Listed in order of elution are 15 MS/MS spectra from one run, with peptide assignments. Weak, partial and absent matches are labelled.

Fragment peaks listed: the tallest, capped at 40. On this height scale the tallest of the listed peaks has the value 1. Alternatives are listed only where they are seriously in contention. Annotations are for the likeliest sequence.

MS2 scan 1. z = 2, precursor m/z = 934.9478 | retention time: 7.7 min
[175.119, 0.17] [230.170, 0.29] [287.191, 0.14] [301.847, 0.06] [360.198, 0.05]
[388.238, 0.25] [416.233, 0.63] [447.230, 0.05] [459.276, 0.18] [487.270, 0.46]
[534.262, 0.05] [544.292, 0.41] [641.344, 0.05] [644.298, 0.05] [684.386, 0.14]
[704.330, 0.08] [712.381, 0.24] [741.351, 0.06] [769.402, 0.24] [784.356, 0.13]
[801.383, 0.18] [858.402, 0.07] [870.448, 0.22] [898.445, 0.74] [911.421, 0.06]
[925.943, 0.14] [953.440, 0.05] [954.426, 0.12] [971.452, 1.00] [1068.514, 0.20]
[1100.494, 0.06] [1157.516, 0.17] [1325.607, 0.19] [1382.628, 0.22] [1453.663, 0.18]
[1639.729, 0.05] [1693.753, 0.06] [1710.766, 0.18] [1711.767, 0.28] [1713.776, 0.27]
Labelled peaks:
y1 +R 175.12
y3 +GQ 360.20
y4 +S 447.23
y5 +S 534.26
y7 +P(+15.99)G 704.33
y8 +P 801.38
y9 +G 858.40
y10 +P(+15.99) 971.45
y11 +E 1100.49
y12 +G 1157.52
y14 +PA 1325.61
y15 +G 1382.63
y16 +A 1453.66
b1 +(+229.16)-G 287.19
b2 +E 416.23
b3 +A 487.27
b4 +G 544.29
b5 +P 641.34
b6 +A 712.38
b7 +G 769.40
b8 +E 898.45
b10 +P(+15.99)G 1068.51
y8-NH3 784.36
y10-H2O 953.44
y10-NH3 954.43
a2 388.24
a3 459.28
a6 684.39
a8 870.45
parent-H2O 2+ 925.94
whole tag 230.17
Candidate sequences:
#1 (+229.16)-GEAGPAGEP(+15.99)GPP(+15.99)GSSGQR (confidence 0.75)

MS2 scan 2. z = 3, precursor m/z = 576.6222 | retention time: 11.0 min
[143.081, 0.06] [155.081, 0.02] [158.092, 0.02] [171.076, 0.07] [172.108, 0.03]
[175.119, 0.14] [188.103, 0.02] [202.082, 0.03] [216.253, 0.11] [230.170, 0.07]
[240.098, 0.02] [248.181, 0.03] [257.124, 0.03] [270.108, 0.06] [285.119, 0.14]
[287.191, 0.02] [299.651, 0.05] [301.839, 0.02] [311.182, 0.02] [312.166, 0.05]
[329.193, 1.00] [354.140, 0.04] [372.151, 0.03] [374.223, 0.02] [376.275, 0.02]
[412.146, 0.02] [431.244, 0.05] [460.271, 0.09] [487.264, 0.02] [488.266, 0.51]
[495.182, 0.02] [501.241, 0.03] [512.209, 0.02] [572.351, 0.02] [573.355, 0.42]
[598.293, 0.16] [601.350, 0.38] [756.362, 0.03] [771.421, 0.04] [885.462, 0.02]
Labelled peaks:
y1 +R 175.12
y3 +PG 329.19
y5 +GD 501.24
y6 +P 598.29
y6 2+ 299.65
y8 +GT 756.36
b1 +(+229.16)-G 287.19
b2 +S 374.22
b3 +G 431.24
b4 +G 488.27
b5 +I 601.35
b7 +P(+15.99)G 771.42
b8 +N 885.46
y1-NH3 158.09
y3-H2O 311.18
y3-NH3 312.17
a4 460.27
a5 573.36
internal P(+15.99)G-CO 143.08
internal PG 155.08
internal P(+15.99)G 171.08
internal NS 202.08
internal PGD 270.11
internal P(+15.99)GN 285.12
internal P(+15.99)GNS 372.15
whole tag 230.17
Candidate sequences:
#1 (+229.16)-GSGGIP(+15.99)GNSGTPGDPGR (confidence 0.75)

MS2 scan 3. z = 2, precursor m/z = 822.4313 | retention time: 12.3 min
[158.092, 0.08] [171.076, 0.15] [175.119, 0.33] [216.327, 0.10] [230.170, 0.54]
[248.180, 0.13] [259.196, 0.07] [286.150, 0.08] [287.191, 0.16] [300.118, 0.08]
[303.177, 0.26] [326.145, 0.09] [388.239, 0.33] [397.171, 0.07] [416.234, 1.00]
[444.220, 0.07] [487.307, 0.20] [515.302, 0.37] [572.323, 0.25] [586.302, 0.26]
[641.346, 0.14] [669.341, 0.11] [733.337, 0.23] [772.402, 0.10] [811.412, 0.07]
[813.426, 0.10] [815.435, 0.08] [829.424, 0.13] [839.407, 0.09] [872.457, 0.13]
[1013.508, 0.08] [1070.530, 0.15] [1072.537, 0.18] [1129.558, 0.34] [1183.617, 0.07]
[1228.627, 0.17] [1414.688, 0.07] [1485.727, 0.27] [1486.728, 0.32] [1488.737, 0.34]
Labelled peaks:
y1 +R 175.12
y2 +Q 303.18
y8 815.44
y9 +G 872.46
y11 +P(+15.99)S 1072.54
y12 +G 1129.56
y13 +V 1228.63
b1 +(+229.16)-G 287.19
b2 +E 416.23
b3 +V 515.30
b4 +G 572.32
b6 +P(+15.99)S 772.40
b7 +G 829.42
b9 +P(+15.99)A 1013.51
b10 +G 1070.53
b11 +L 1183.62
y1-NH3 158.09
y2-NH3 286.15
y4-NH3 444.22
b7-H2O 811.41
a1 259.20
a2 388.24
a3 487.31
parent-H2O 2+ 813.43
internal GP(+15.99) 171.08
whole tag 230.17
Candidate sequences:
#1 (+229.16)-GEVGP(+15.99)SGP(+15.99)AGLTGQR (confidence 0.75)

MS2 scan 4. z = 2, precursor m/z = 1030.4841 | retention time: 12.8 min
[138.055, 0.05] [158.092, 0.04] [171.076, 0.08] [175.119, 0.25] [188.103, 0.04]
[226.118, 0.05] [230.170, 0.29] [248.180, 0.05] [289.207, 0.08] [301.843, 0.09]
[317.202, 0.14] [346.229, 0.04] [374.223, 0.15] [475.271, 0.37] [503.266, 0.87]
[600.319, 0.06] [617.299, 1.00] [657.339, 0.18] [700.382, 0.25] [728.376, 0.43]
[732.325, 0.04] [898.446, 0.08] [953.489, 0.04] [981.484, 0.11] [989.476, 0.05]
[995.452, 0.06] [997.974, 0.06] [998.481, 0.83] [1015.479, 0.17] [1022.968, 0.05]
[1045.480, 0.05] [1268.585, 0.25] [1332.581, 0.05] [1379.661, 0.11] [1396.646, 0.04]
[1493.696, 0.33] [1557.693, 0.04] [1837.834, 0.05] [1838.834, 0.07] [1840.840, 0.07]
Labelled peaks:
y1 +R 175.12
y6 617.30
y7 +D 732.33
y10 +P(+15.99)GL 1015.48
y13 +P(+15.99)GM(+15.99) 1332.58
y16 +PGA 1557.69
b1 +(+229.16)-S 317.20
b2 +G 374.22
b3 +E 503.27
b4 +P 600.32
b5 +G 657.34
b6 +A 728.38
b8 +P(+15.99)G 898.45
b9 +M(+15.99) 1045.48
y1-NH3 158.09
y13-CH4SO 1268.59
y15-CH4SO 1396.65
y16-CH4SO 1493.70
b9-CH4SO 981.48
b13-CH4SO 1379.66
a1 289.21
a2 346.23
a3 475.27
a6 700.38
parent-CH4SO 2+ 998.48
internal P(+15.99)G 171.08
internal PGA 226.12
whole tag 230.17
Candidate sequences:
#1 (+229.16)-SGEPGAP(+15.99)GM(+15.99)P(+15.99)GLDGAQGER (confidence 0.75)

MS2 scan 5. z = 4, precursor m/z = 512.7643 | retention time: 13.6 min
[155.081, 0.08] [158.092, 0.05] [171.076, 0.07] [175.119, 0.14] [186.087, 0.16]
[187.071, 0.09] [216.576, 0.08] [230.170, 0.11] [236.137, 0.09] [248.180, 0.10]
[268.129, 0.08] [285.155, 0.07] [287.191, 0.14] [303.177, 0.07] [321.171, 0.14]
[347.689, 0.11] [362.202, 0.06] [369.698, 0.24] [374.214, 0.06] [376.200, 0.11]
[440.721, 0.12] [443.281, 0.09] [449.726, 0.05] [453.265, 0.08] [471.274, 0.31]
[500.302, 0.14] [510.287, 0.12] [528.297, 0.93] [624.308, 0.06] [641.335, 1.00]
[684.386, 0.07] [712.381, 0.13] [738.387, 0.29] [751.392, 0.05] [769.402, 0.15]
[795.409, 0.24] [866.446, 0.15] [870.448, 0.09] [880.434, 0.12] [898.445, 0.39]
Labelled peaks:
y1 +R 175.12
y3 +GA 303.18
y4 +A 374.21
y7 +PGP(+15.99) 641.34
y7 2+ 321.17
y8 +P 738.39
y8 2+ 369.70
y9 +G 795.41
y10 +A 866.45
b1 +(+229.16)-G 287.19
b3 +PS 471.27
b4 +G 528.30
b6 +PS 712.38
b7 +G 769.40
b8 +E 898.45
y1-NH3 158.09
y7-NH3 624.31
b3-H2O 453.27
b4-H2O 510.29
b7-H2O 751.39
b8-H2O 880.43
a3 443.28
a4 500.30
a6 684.39
a8 870.45
internal GP 155.08
internal GP(+15.99) 171.08
internal GQ 186.09
internal GE 187.07
internal PGP(+15.99) 268.13
internal VGQ 285.16
whole tag 230.17
Candidate sequences:
#1 (+229.16)-GPSGPSGEVGQAGPPGP(+15.99)AGAR (confidence 0.55)

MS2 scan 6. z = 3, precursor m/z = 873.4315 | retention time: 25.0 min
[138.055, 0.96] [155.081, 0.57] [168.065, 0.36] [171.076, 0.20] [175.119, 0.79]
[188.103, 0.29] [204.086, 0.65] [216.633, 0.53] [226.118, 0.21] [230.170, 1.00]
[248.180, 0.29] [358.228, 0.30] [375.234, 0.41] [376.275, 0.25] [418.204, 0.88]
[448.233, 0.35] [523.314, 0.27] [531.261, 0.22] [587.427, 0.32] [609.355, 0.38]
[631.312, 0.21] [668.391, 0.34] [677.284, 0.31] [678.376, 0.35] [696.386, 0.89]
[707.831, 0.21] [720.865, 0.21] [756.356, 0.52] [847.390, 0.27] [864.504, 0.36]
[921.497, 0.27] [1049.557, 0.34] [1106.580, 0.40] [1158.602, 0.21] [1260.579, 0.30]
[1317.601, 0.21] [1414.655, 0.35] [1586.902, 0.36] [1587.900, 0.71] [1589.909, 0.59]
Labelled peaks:
y1 +R 175.12
y4 +GGE 418.20
y7 +SGD 677.28
y9 +GL 847.39
y14 1260.58
y15 +G 1317.60
y16 +P 1414.66
y16 2+ 707.83
y17 2+ +P 756.36
b2 +(+229.16)-AG 358.23
b5 +PPG 609.36
b6 +S 696.39
b9 +PGA 921.50
b10 +Q 1049.56
b11 +G 1106.58
b6-H2O 678.38
a6 668.39
internal GP 155.08
internal PGA 226.12
whole tag 230.17
Candidate sequences:
#1 (+229.16)-AGPPGSPGAQGPPGPSGATGLSGDGGER at M+1 (confidence 0.90)
Theoretical neutral mass: 2616.2731 Da | Bonds covered: 13 of 27 | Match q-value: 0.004 | From protein: Type I collagen (A0A3G1ZIU1)

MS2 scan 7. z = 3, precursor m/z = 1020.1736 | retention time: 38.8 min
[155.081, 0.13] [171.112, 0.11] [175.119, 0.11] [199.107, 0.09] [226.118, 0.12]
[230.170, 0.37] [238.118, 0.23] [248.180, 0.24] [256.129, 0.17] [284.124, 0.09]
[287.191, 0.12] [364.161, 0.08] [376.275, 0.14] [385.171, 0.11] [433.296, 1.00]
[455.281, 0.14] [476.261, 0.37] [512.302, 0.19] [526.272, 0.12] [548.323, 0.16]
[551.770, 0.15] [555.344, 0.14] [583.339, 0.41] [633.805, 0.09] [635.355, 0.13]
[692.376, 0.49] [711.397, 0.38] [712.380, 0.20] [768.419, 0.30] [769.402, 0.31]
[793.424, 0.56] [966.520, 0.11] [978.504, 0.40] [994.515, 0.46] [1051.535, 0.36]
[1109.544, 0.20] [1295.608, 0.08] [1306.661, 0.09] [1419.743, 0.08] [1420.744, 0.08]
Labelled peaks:
y1 +K(+229.16) 376.28
y2 +G 433.30
y3 +D 548.32
y4 +S 635.36
y5 +G 692.38
y6 +T 793.42
y8 +GQ 978.50
y9 +M 1109.54
y11 +GE 1295.61
b1 +(+229.16)-G 287.19
b3 +PA 455.28
b4 +G 512.30
b5 +A 583.34
b6 +Q 711.40
b7 +G 768.42
b9 +PQ(+0.98) 994.52
b10 +G 1051.54
b13 +PTG 1306.66
b14 +L 1419.74
a5 555.34
a9 966.52
internal GP 155.08
internal GL 171.11
internal PT 199.11
internal PAG 226.12
internal GPT-H2O 238.12
internal GPT 256.13
internal GPQ(+0.98) 284.12
internal Q(+0.98)GPT 385.17
whole tag 230.17
b14 iso1 1420.74
Candidate sequences:
#1 (+229.16)-GPAGAQGPQ(+0.98)GPTGLSGPTGEMGQTGSDGK(+229.16) at M+2 (confidence 0.55)
#2 (+229.16)-GPAGAQ(+0.98)GPQGPTGLSGPTGEMGQTGSDGK(+229.16) at M+2 (confidence 0.30)
From protein: Type I collagen (A0A3G1ZIU1)

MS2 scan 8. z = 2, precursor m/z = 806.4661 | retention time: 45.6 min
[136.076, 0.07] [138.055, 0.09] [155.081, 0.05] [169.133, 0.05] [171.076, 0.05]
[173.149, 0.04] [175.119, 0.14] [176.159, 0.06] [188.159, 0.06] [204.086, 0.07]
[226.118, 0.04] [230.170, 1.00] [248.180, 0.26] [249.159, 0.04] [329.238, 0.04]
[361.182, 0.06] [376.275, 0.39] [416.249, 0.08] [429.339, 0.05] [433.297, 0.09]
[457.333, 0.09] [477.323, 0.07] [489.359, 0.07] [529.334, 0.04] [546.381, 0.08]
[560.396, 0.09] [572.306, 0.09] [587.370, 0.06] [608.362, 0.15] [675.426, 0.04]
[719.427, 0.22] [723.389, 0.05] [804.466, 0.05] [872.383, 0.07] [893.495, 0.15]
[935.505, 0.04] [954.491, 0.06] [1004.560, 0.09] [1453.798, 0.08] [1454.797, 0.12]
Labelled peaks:
y1 +K(+229.16) 376.28
y2 +T 477.32
y3 +M 608.36
y4 +D 723.39
y6 +GI 893.50
b2 +K(+229.16)V 457.33
b4 +FD 719.43
b7 +GID 1004.56
b3-NH3 587.37
a2 429.34
whole tag 230.17
Candidate sequences:
#1 K(+229.16)VFDGIDMTK(+229.16) (confidence 0.65)
#2 (+229.16)-KVFDGIDMTK(+229.16) (confidence 0.25)
Localization is not certain.
From protein: Calmodulin-like protein 3 (A0A565DC68)

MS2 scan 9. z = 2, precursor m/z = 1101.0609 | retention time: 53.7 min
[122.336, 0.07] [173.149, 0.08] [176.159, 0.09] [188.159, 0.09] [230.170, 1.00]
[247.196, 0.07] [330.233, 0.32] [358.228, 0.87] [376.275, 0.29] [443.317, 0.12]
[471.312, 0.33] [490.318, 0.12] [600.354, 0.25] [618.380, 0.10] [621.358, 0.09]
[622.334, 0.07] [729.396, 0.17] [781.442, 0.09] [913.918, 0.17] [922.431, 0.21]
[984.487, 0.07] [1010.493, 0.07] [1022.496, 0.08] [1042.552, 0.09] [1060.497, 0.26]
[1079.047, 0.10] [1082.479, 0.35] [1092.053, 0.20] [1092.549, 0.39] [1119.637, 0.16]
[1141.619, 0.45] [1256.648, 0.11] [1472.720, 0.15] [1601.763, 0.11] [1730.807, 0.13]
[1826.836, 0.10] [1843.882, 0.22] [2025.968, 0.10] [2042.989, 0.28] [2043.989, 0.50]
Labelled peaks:
y1 +K(+229.16) 376.28
y2 +N 490.32
y3 +M 621.36
y8 1119.64
y9 +D(+21.98) 1256.65
y11 +SE 1472.72
y12 +E 1601.76
y13 +E 1730.81
y14 +I 1843.88
b1 +(+229.16)-Q 358.23
b2 +I 471.31
b3 +E 600.35
b4 +E 729.40
b7 +SED(+21.98) 1082.48
a1 330.23
a2 443.32
parent-H2O 2+ 1092.05
parent-NH3 2+ 1092.55
whole tag 230.17
Candidate sequences:
#1 (+229.16)-QIEESEDVANLTMNK(+229.16) + a sodium ion in place of a proton (+21.982 Da) (site open) (confidence 0.90)
From protein: Paramyosin (A0A286QYA2)

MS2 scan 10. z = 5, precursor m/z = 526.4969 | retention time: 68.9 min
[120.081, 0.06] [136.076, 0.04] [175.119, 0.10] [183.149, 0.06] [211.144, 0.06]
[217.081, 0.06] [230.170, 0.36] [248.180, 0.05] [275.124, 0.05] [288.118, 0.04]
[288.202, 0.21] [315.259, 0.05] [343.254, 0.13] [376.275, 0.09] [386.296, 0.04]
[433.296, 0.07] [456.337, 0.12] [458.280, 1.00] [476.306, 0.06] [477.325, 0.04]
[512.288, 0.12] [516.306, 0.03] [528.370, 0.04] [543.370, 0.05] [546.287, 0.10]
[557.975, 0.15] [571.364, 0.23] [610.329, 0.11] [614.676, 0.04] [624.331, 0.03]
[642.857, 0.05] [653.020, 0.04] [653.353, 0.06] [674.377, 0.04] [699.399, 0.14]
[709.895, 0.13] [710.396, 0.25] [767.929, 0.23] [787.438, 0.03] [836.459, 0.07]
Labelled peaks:
y1 +R 175.12
y2 +I 288.20
y4 +EE 546.29
y8 2+ 642.86
y9 2+ +L 699.40
y10 2+ +H 767.93
y10 3+ 512.29
y11 2+ +H 836.46
y11 3+ 557.98
y13 3+ +AV 614.68
y14 3+ +D 653.02
b1 +(+229.16)-L 343.25
b2 +D 458.28
b3 +I 571.36
b5 +TD 787.44
a1 315.26
a3 543.37
internal TD 217.08
internal HH 275.12
internal TDA 288.12
whole tag 230.17
y14 3+ iso1 653.35
Candidate sequences:
#1 (+229.16)-LDITDAVHHLH(+15.99)LK(+229.16)DEEIR (confidence 0.65)
#2 (+229.16)-LDITDAVHH(+15.99)LHLK(+229.16)DEEIR (confidence 0.05)
Localization is not certain.

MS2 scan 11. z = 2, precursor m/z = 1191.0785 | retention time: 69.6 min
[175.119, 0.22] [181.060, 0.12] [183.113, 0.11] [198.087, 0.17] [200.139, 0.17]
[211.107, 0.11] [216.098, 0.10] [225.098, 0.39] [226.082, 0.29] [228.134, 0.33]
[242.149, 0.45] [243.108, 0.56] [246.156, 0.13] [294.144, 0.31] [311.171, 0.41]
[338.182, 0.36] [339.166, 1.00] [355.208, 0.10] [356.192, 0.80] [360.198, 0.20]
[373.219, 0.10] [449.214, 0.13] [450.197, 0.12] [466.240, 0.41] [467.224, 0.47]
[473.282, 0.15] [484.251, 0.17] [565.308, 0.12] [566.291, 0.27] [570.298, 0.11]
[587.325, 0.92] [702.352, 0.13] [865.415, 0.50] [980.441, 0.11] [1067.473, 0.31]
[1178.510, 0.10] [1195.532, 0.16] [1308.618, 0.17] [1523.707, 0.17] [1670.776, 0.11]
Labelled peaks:
y1 +R 175.12
y2 +A 246.16
y3 +N 360.20
y4 +L 473.28
y5 +N 587.33
y6 +D 702.35
y7 +Y 865.42
y8 +D 980.44
y9 +S 1067.47
y10 +Q 1195.53
y11 +L 1308.62
y13 +SQ 1523.71
y14 +F 1670.78
b2 +QN 243.11
b3 +L 356.19
b4 +Q 484.25
y5-NH3 570.30
y10-NH3 1178.51
b2-H2O 225.10
b2-NH3 226.08
b3-H2O 338.18
b3-NH3 339.17
b4-H2O 466.24
b4-NH3 467.22
b5-H2O 565.31
b5-NH3 566.29
internal SQ-H2O 198.09
internal NL-CO 200.14
internal SQ 216.10
internal NL 228.13
internal LQ 242.15
Candidate sequences:
#1 QNLQVQFSQLQSDYDNLNAR (confidence 0.99)
Theoretical neutral mass: 2380.1408 Da | Mass error: +0.7 ppm | Bonds covered: 16 of 19 | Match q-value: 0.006 | From protein: Paramyosin (A0A286QYA2)

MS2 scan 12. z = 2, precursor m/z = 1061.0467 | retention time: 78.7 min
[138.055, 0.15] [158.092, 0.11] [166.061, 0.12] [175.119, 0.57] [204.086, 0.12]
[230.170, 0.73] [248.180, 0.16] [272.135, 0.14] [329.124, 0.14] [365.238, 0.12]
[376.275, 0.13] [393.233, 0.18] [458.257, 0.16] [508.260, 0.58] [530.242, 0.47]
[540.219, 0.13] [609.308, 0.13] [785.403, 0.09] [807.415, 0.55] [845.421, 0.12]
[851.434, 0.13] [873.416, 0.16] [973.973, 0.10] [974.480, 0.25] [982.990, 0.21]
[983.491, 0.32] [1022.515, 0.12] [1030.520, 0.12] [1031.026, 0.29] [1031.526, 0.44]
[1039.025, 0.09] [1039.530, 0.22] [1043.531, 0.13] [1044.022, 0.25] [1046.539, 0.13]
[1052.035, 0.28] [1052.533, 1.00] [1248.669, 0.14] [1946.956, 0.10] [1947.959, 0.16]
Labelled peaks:
y1 +R 175.12
y11 1248.67
y14 2+ +TLE(+21.98) 807.42
b1 +(+229.16)-Y 393.23
b2 +D 508.26
b3 +T 609.31
b5 +LE(+21.98) 873.42
b15 1946.96
y1-NH3 158.09
y2-NH3 272.14
a1 365.24
a5 845.42
parent-H2O 2+ 1052.04
parent-NH3 2+ 1052.53
whole tag 230.17
b15 iso1 1947.96
Candidate sequences:
#1 (+229.16)-YDTLEFNGLSISQLNR with a sodium ion in place of a proton (+21.982 Da) (unlocalised) (confidence 0.40)

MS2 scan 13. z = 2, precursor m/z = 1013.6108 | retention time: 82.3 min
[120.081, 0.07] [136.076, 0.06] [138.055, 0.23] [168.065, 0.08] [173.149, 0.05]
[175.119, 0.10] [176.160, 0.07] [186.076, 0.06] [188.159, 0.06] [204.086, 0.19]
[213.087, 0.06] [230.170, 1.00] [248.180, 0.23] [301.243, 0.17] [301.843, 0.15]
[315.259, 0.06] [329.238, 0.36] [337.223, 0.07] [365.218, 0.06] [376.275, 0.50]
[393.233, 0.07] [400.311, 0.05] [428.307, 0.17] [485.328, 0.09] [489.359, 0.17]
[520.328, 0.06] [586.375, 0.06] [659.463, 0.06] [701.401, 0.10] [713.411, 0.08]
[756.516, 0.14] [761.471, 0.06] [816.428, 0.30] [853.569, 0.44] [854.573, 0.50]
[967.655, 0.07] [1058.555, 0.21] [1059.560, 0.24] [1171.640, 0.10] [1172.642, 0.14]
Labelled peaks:
y1 +K(+229.16) 376.28
y2 +L 489.36
y4 +GI 659.46
y5 +P 756.52
y6 +P 853.57
b1 +(+229.16)-V 329.24
b2 +V 428.31
b3 +G 485.33
b4 +T 586.38
b5 +D 701.40
b6 +D 816.43
b8 +IE 1058.56
b9 +L 1171.64
a1 301.24
a2 400.31
internal LPPG 365.22
whole tag 230.17
y6 iso1 854.57
b8 iso1 1059.56
b9 iso1 1172.64
Candidate sequences:
#1 (+229.16)-VVGTDDIELPPGILK(+229.16) at M+2 (confidence 0.99)
Theoretical neutral mass: 2023.1971 Da | Bonds covered: 12 of 14 | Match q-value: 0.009 | From protein: Hemocyanin type 1 (A0A7R6RYX0)

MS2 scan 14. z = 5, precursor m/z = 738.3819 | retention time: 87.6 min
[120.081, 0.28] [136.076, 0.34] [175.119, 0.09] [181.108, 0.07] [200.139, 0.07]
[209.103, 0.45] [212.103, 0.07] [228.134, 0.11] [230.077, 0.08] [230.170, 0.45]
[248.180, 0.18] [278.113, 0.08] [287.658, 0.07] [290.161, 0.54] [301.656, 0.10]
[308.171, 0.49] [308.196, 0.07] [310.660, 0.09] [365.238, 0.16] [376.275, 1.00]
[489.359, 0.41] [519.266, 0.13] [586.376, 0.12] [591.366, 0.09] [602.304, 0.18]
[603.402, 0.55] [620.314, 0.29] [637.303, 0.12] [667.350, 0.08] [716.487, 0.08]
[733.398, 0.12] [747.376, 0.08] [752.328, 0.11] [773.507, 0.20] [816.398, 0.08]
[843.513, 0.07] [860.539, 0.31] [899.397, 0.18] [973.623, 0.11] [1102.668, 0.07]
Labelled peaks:
y1 +K(+229.16) 376.28
y2 +L 489.36
y3 +N 603.40
y4 +L 716.49
y5 +G 773.51
y6 +S 860.54
y7 +I 973.62
y8 +E 1102.67
b12 2+ 816.40
y3-NH3 586.38
y6-NH3 843.51
internal NL-CO 200.14
internal PN 212.10
internal NL 228.13
internal DN 230.08
internal YN 278.11
immonium F 120.08
immonium Y 136.08
whole tag 230.17
Candidate sequences:
#1 (+229.16)-HAVPNTLFDYEDLGYNYDNLEISGLNLK(+229.16) at M+2 (confidence 0.70)
#2 (+229.16)-HAVPNTLFDYEDLGYN(+0.98)YDNLEISGLNLK(+229.16) at M+1 (confidence 0.10)
#3 (+229.16)-HAVPNTLFDYEDLGYNYDN(+0.98)LEISGLNLK(+229.16) at M+1 (confidence 0.05)
The extra dalton could be deamidation or an isotope peak.
From protein: Hemocyanin type 1 (A0A7R6RYX0)

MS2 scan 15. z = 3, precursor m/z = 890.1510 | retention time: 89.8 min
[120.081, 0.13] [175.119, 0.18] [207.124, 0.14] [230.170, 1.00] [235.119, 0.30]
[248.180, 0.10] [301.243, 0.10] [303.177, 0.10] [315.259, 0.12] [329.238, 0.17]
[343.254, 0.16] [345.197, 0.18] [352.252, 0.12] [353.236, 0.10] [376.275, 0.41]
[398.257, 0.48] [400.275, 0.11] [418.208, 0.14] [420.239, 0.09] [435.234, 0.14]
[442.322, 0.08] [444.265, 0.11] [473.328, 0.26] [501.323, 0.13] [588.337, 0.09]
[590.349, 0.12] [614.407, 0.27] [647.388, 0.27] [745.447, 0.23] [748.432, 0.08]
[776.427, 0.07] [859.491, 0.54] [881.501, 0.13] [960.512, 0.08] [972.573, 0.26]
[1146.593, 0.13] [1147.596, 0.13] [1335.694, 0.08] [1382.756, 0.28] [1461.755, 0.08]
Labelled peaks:
y1 +R 175.12
y3 +PY 435.23
y5 +IV 647.39
y8 +TPD 960.51
y9 +W 1146.59
b2 +(+229.16)-GI 400.28
b3 +T 501.32
y3-NH3 418.21
a3 473.33
whole tag 230.17
y9 iso1 1147.60
Candidate sequences:
#1 (+229.16)-GITVM(+15.99)NLPHSNIWTPDIVPYR (confidence 0.65)
#2 (+229.16)-GITVMNLP(+15.99)HSNIWTPDIVPYR (confidence 0.05)
Localization is not certain.

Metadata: This sample is of Haliotis discus hannai origin. Conditions of this sample: run type: fraction series; material: cerebral ganglion; time of day: 00:00 (group D) and 12:00 (group L) mixed in TMT set. The peptides come from proteins digested with trypsin. These are HCD spectra acquired on LTQ FT.